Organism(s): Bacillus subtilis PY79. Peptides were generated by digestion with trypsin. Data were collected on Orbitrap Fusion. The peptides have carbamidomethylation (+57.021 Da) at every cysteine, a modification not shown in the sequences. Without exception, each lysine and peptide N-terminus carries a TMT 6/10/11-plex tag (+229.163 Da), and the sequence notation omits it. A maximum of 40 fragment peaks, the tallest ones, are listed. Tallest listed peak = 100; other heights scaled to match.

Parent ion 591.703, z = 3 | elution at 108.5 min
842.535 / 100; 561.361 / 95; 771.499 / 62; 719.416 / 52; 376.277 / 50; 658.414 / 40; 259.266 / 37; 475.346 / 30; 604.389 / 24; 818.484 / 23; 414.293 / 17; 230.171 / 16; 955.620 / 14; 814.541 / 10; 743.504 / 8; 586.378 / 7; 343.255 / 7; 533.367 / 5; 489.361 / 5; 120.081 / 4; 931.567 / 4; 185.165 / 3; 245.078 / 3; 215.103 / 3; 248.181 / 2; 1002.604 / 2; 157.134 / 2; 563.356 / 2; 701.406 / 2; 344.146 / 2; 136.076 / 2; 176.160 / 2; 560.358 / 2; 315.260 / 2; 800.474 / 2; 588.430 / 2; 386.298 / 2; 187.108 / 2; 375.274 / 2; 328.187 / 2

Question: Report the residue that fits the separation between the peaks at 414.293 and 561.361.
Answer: For a gap of 147.068, the match is phenylalanine (F), with residue mass 147.068.

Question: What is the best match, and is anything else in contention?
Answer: LAFPLAIVDEVK [99%]

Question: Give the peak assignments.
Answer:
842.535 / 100 [b6]; 561.361 / 95 [b3]; 771.499 / 62 [b5]; 719.416 / 52 [y4]; 376.277 / 50 [y1]; 658.414 / 40 [b4]; 259.266 / 37 [unknown]; 475.346 / 30 [y2]; 604.389 / 24 [y3]; 818.484 / 23 [y5]; 414.293 / 17 [b2]; 230.171 / 16 [tag ion]; 955.620 / 14 [b7]; 814.541 / 10 [a6]; 743.504 / 8 [a5]; 586.378 / 7 [y3-H2O]; 343.255 / 7 [b1]; 533.367 / 5 [a3]; 489.361 / 5 [unknown]; 120.081 / 4 [imm(F)]; 931.567 / 4 [y6]; 185.165 / 3 [unknown]; 245.078 / 3 [internal DE]; 215.103 / 3 [internal VD]; 248.181 / 2 [unknown]; 1002.604 / 2 [y7]; 157.134 / 2 [unknown]; 563.356 / 2 [unknown]; 701.406 / 2 [y4-H2O]; 344.146 / 2 [internal VDE]; 136.076 / 2 [unknown]; 176.160 / 2 [unknown]; 560.358 / 2 [unknown]; 315.260 / 2 [a1]; 800.474 / 2 [y5-H2O]; 588.430 / 2 [unknown]; 386.298 / 2 [a2]; 187.108 / 2 [internal VD-CO]; 375.274 / 2 [unknown]; 328.187 / 2 [internal IVD]

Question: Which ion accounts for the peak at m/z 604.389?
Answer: m/z 604.389 is identified as y3, representing the last 3 residues (EVK), charge 1+.

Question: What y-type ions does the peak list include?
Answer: y1, y2, y3, y4, y5, y6 and y7.

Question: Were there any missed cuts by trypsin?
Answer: Zero.

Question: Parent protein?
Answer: Probable NADH-dependent flavin oxidoreductase YqiG (yqiG, P54524), residues 199 to 210.